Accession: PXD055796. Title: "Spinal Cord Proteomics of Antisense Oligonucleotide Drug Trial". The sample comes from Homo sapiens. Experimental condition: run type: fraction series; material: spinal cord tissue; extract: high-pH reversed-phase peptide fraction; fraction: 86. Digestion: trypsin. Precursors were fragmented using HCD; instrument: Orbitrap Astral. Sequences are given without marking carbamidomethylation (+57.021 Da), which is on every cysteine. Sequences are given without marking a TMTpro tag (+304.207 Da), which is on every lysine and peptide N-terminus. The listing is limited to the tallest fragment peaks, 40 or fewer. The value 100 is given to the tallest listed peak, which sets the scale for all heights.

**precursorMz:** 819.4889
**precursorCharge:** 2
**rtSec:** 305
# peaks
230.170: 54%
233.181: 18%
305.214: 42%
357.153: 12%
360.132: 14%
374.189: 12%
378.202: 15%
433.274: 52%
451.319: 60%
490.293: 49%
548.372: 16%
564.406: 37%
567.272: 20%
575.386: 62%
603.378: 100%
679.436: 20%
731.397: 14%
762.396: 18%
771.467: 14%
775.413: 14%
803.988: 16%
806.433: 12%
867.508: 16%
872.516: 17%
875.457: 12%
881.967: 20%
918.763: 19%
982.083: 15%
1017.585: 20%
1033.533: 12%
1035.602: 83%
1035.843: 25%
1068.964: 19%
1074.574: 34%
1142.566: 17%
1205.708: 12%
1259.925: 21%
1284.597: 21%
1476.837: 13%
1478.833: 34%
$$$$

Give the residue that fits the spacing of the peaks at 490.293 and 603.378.
A residue mass of 113.084, that of leucine or isoleucine (L/I), matches the observed gap of 113.085.

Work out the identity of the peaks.
603.378 -> b3; 1035.602 -> y7; 575.386 -> a3; 451.319 -> y1; 433.274 -> b1; 490.293 -> b2; 305.214 -> intact tag; 564.406 -> y2; 1074.574 -> b8; 1017.585 -> y7-18; 679.436 -> y3; 872.516 -> b6; 867.508 -> y5; 771.467 -> b5; 1205.708 -> y9

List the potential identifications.
QGLPATSDIK
Est. probability: 0.99

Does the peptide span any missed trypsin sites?
It has none.